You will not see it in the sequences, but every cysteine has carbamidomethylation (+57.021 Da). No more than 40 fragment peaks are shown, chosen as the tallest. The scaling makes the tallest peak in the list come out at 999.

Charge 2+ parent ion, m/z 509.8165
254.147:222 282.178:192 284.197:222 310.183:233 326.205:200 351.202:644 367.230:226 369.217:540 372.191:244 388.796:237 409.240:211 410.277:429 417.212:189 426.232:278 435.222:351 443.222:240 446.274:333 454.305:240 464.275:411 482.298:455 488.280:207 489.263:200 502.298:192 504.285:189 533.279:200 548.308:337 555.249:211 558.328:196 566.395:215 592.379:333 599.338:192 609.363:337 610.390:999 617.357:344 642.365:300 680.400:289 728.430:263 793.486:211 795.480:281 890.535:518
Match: KPLASIYVK
ID confidence: very high
Modifications: none
Chemical formula: C49H83N11O12
Theoretical neutral mass: 1017.6223 Da
Mass error: -3.7 ppm
Share of listed intensity explained: 39%
Cleavages seen: 5 of 8
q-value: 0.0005
Measured neutral mass: 1017.618 Da
Residues the ladder does not order: S5-I6, Y7-K9
Peak annotations:
369.22: int. PLAS
409.24: y3
410.28: b4
435.22: int. ASIY
482.30: int. PLASI
592.38: b6-18
609.36: y5
610.39: b6
680.40: y6
793.49: y7
890.54: y8

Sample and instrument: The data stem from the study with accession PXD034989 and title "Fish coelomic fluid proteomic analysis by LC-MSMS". The peptides come from proteins digested with trypsin. Instrument for these spectra: timsTOF Pro.